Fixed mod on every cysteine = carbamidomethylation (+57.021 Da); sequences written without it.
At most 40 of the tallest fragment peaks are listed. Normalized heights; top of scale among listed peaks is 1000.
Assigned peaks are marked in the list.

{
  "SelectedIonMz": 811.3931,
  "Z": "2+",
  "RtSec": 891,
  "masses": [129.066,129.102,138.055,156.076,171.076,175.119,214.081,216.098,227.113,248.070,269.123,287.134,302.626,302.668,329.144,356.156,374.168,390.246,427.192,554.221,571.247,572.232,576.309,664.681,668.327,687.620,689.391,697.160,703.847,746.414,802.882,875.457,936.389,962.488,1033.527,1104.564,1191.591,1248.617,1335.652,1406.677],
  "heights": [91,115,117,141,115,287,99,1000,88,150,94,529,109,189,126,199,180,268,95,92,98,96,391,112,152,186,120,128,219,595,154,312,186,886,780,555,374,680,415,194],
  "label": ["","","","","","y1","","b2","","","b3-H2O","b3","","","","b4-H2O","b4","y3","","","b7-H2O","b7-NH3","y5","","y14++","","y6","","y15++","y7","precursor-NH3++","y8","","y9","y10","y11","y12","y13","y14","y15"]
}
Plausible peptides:
#1 TNASGSAASEGIGESKR - 99%
Modified residues: none
Formula: C63H108N22O28
Calculated monoisotopic mass: 1620.7703 Da
Intensity explained: 80%
Cleavages seen: 13 of 16
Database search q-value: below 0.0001
Protein's organism: Echinococcus multilocularis
Neutral mass: 1620.772 Da
Residues the ladder does not order: T1-N2, G13-E14, S15-K16

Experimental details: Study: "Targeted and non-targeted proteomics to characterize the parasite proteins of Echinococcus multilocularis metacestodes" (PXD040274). The sample material stems from Echinococcus multilocularis. Sample conditions: material: metacestode vesicle tissue; method: nanoLC C18, Q Exactive, data-dependent label-free. Enzyme used for proteolysis: trypsin. Precursors were fragmented using HCD.